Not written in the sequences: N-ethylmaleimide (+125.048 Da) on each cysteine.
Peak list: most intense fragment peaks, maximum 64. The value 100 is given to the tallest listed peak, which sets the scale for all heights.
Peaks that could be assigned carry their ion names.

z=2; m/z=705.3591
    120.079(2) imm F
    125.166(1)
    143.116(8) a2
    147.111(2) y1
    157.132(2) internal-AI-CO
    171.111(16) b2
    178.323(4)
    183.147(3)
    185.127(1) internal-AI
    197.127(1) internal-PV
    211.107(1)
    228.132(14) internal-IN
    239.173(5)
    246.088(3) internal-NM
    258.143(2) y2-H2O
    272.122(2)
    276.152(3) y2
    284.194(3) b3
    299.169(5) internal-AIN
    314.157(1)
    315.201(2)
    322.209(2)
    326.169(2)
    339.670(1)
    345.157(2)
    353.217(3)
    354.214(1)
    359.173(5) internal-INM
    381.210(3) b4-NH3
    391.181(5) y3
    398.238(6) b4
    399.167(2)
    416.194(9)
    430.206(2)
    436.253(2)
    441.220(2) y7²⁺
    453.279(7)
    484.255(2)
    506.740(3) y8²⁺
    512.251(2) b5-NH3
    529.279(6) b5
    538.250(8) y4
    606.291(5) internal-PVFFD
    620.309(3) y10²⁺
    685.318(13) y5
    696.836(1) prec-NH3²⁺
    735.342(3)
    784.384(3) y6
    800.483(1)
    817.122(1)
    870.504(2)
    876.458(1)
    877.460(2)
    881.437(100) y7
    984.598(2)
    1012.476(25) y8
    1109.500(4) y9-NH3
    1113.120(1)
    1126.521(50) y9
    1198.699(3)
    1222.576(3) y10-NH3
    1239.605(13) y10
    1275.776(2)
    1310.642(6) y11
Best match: VAINMPVFFDEK
ID confidence: 0.99
PTMs: none; Molecular formula: C66H100N14O18S; Calculated monoisotopic mass: 1408.7061 Da; Order not fixed by the main ion series: none

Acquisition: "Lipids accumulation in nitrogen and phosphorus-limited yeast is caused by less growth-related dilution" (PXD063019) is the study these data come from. Organisms in this study: Yarrowia lipolytica and Rhodotorula toruloides. The sample: strain: IFO0880; material: cells; method: label-free data-dependent acquisition, Orbitrap Fusion Lumos. enzyme=trypsin. The spectra were recorded with HCD fragmentation.